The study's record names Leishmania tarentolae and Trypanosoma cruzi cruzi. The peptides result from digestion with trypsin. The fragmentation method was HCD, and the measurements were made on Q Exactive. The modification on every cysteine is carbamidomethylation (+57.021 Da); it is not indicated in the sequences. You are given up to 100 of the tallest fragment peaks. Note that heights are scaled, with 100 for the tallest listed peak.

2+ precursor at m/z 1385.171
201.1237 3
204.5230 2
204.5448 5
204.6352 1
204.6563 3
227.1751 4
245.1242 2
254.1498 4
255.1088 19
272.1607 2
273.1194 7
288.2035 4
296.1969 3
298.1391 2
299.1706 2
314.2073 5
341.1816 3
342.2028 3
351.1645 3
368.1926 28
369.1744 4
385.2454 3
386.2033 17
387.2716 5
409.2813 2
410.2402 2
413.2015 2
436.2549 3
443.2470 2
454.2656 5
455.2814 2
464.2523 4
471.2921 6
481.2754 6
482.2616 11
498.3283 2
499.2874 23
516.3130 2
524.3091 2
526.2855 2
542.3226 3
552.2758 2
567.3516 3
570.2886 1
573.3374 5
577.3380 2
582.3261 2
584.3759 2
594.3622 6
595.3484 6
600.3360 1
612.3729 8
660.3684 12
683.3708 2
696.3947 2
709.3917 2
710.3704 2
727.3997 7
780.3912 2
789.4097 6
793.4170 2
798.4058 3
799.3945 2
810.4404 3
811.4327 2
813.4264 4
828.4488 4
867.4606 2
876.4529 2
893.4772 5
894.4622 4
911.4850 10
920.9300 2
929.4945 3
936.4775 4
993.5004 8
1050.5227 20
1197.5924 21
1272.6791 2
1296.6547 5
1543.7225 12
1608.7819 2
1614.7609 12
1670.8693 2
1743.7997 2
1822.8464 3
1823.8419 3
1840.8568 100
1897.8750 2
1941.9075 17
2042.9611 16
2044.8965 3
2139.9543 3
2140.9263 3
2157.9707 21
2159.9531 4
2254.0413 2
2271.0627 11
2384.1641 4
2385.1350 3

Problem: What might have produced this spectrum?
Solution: NASLLLDTTPEACSVFGGFESGEVLR (99%)

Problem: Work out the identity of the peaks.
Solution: y2 (288.2035), y3 (387.2716), y4 (516.3130), y5 (573.3374), y6 (660.3684), y7 (789.4097), y8 (936.4775), y9 (993.5004), y10 (1050.5227), y11 (1197.5924), y12 (1296.6547), y14 (1543.7225), y15 (1614.7609), y16 (1743.7997), y17 (1840.8568), y17^2+ (920.9300), y18 (1941.9075), y19 (2042.9611), y20 (2157.9707), y21 (2271.0627), y22 (2384.1641), b3 (273.1194), b4 (386.2033), b5 (499.2874), b6 (612.3729), b7 (727.3997), b8 (828.4488), b9 (929.4945), b22 (2254.0413), y17-H2O (1822.8464), y17-NH3 (1823.8419), y20-H2O (2139.9543), b3-H2O (255.1088), b4-H2O (368.1926), b4-NH3 (369.1744), b5-H2O (481.2754), b5-NH3 (482.2616), b6-H2O (594.3622), b6-NH3 (595.3484), b7-H2O (709.3917), b7-NH3 (710.3704), b8-H2O (810.4404), b9-H2O (911.4850), a3 (245.1242), a5 (471.2921), a6 (584.3759), internal-SL (201.1237), internal-LL (227.1751), internal-ASL-H2O (254.1498), internal-ASL (272.1607), internal-SLL-H2O (296.1969), internal-PEA (298.1391), internal-SLL (314.2073), internal-LLD (342.2028), internal-ASLL (385.2454), internal-LLDT (443.2470)

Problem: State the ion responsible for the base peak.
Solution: The peak at m/z 1840.8568 comes from y17, that is, the last 17 residues (PEACSVFGGFESGEVLR), charge 1+.

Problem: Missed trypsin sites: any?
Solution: Zero missed sites.

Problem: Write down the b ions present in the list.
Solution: b3, b4, b5, b6, b7, b8, b9 and b22.